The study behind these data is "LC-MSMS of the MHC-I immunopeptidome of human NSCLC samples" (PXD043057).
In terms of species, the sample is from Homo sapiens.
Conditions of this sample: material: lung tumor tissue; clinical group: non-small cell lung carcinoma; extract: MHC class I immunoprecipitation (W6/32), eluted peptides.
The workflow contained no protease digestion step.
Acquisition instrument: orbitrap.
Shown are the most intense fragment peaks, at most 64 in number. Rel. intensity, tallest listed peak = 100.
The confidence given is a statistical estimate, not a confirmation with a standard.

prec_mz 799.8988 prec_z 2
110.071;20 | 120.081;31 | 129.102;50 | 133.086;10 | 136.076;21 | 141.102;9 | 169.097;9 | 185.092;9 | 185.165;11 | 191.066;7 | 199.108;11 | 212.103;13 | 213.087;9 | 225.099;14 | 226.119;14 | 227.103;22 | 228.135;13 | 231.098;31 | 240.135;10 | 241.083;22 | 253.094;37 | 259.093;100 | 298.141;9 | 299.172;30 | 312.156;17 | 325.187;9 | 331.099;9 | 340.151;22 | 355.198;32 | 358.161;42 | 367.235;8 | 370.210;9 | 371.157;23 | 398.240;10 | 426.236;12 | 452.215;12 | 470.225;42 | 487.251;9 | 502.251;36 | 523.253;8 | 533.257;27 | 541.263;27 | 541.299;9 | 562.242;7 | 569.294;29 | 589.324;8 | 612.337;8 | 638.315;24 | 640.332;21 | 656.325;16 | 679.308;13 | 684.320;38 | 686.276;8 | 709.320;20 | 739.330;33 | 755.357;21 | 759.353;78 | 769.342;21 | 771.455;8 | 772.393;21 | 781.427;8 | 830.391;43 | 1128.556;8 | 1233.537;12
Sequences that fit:
1. EEVINAIAPEKDVDG [almost certain, 99%]
Modified residues: none
Formula: C68H111N17O27
Calculated mass: 1597.7835 Da
Precursor mass error: -0.3 ppm
Explained intensity: 48%
Protein: C-1-tetrahydrofolate synthase, cytoplasmic (MTHFD1, P11586)
Organism: Homo sapiens
Explained peaks: 191.07 y2; 533.26 y5; 759.35 y7; 830.39 y8; 1128.56 y11; 259.09 b2; 358.16 b3; 656.33 b6; 241.08 b2-H2O; 340.15 b3-H2O; 638.32 b6-H2O; 231.10 a2; 298.14 internal APE; 299.17 internal INA; 355.20 internal PEK; 370.21 internal NAIA; 398.24 internal VINA; 426.24 internal APEK; 470.23 internal PEKD; 569.29 internal PEKDV; 684.32 internal PEKDVD